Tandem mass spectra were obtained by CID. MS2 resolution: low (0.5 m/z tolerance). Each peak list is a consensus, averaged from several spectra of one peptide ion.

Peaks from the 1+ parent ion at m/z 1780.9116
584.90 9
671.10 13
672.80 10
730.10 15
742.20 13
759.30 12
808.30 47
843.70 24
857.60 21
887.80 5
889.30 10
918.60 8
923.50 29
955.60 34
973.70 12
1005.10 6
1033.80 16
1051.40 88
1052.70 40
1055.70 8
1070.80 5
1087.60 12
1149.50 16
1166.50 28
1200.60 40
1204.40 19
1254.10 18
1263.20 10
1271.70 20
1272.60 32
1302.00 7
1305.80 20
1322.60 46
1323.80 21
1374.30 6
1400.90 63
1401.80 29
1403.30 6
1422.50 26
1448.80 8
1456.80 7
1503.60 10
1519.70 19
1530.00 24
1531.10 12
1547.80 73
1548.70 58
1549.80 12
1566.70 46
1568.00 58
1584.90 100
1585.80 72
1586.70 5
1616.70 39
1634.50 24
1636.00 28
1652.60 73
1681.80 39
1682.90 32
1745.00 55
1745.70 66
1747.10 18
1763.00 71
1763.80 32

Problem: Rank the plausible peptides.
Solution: {"VPYVGVDKDNLAEFSK": "almost certain"}

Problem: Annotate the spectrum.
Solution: y7 (808.30) | y8 (923.50) | b9-H2O (955.60) | y9 (1051.40) | b10 (1087.60) | y10-NH3 (1149.50) | y10 (1166.50) | b11 (1200.60) | b12 (1271.70) | y12 (1322.60) | b13 (1400.90) | b13 M+1 (1401.80) | a14 (1519.70) | b14 (1547.80) | b14 M+1 (1548.70) | y14-H2O (1566.70) | y14 (1584.90) | y14 M+1 (1585.80) | b15-H2O (1616.70) | y15 (1681.80) | y15 M+1 (1682.90) | parent-H2O (1763.00)

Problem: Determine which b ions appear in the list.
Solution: b10, b11, b12, b13 and b14.